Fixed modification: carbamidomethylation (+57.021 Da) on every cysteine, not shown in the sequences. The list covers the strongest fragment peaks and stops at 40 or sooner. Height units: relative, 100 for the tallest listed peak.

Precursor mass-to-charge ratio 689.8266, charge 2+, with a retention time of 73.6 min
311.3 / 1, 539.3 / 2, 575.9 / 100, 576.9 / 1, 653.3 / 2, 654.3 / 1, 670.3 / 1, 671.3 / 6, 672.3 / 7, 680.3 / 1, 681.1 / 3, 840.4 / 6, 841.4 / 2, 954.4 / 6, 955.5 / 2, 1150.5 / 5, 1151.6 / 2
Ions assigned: none made
Candidates: unknown
Neutral mass: 1377.639 Da

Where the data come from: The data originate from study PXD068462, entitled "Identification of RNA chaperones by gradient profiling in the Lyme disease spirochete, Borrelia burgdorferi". Sample source (organism): Borreliella burgdorferi. Gradient profiling of Borrelia burgdorferi lysate on a glycerol gradient to find RNA-binding proteins that co-sediment with small RNAs and nascent mRNAs. Proteins in each gradient fraction of one lysate were identified by label-free LC-MS/MS; candidate proteins were then tested for RNA chaperone activity in vitro. Conditions of this sample: run type: fraction series; strain: B31-5A4; material: cell lysate; medium: BSK-II medium; extract: glycerol gradient 10-40% fraction; fraction: fraction 4. Proteolytic enzyme: trypsin. Instrument = LTQ Orbitrap Velos; fragmentation = CID. MS2 resolution: low (0.5 m/z tolerance).